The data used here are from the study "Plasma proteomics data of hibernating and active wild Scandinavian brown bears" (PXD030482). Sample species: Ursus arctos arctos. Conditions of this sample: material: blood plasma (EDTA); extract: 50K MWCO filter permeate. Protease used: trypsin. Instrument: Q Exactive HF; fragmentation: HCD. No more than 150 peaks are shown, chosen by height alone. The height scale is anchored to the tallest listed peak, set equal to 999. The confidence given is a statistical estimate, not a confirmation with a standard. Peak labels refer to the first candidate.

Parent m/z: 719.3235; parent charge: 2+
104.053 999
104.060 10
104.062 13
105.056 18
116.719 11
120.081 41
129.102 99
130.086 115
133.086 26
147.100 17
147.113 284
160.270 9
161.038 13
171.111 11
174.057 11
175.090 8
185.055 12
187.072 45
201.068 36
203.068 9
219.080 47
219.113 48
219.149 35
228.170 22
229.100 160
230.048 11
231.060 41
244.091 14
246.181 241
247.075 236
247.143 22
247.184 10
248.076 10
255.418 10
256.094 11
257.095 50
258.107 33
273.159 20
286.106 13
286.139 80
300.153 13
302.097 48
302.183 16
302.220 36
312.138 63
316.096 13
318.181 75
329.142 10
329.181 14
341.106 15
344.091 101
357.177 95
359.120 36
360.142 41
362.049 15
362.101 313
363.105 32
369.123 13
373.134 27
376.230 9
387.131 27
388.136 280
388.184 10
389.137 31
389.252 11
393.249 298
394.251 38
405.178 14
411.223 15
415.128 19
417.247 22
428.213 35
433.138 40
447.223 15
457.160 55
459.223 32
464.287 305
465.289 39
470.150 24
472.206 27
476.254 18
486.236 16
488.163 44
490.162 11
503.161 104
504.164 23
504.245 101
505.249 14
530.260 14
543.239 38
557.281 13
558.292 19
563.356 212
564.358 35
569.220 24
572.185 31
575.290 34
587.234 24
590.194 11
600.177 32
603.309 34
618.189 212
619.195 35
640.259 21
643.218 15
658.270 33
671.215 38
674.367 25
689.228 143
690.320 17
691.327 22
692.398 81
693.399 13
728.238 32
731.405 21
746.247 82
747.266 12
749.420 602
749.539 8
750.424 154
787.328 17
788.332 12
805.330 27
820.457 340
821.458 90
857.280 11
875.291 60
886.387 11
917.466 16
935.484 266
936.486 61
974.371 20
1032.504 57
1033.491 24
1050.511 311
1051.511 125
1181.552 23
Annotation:
| m/z | ion |
|---|---|
| 104.05 | imm. M |
| 105.06 | imm. M+i |
| 120.08 | imm. F |
| 129.10 | y1-H2O |
| 130.09 | y1-NH3 |
| 147.11 | y1 |
| 171.11 | VA internal |
| 187.07 | DA internal |
| 203.07 | DD-CO internal |
| 219.08 | MD-CO internal |
| 219.11 | AF internal |
| 219.15 | FV-CO internal |
| 228.17 | y2-H2O |
| 229.10 | a2 |
| 231.06 | DD internal |
| 244.09 | DAG internal |
| 246.18 | y2 |
| 247.08 | MD internal |
| 247.14 | FV internal |
| 247.18 | y2+i |
| 248.08 | MD internal+i |
| 257.10 | b2 |
| 258.11 | AGE internal |
| 286.14 | GEV internal |
| 300.15 | EVA internal |
| 302.10 | DDA internal |
| 318.18 | VAF internal |
| 357.18 | AGEV internal |
| 359.12 | DDAG internal |
| 360.14 | a3 |
| 362.10 | MDD internal |
| 363.11 | MDD internal+i |
| 373.13 | DAGE internal |
| 388.14 | b3 |
| 389.14 | b3+i |
| 393.25 | y3 |
| 394.25 | y3+i |
| 417.25 | VAFV internal |
| 433.14 | MDDA internal |
| 447.22 | EVAF internal |
| 464.29 | y4 |
| 465.29 | y4+i |
| 503.16 | b4 |
| 504.16 | b4+i |
| 563.36 | y5 |
| 564.36 | y5+i |
| 590.19 | a5 |
| 600.18 | b5-H2O |
| 618.19 | b5 |
| 619.20 | b5+i |
| 671.22 | b6-H2O |
| 689.23 | b6 |
| 692.40 | y6 |
| 693.40 | y6+i |
| 728.24 | b7-H2O |
| 731.41 | y7-H2O |
| 746.25 | b7 |
| 749.42 | y7 |
| 750.42 | y7+i |
| 820.46 | y8 |
| 821.46 | y8+i |
| 857.28 | b8-H2O |
| 875.29 | b8 |
| 917.47 | y9-H2O |
| 935.48 | y9 |
| 936.49 | y9+i |
| 1032.50 | y10-H2O |
| 1033.49 | y10-NH3 |
| 1050.51 | y10 |
| 1051.51 | y10+i |
| 1181.55 | y11 |
What it could be:
1) C[Pyro-carbamidomethyl]LMDDAGEVAFVK (fair)
Neutral mass: 1436.632 Da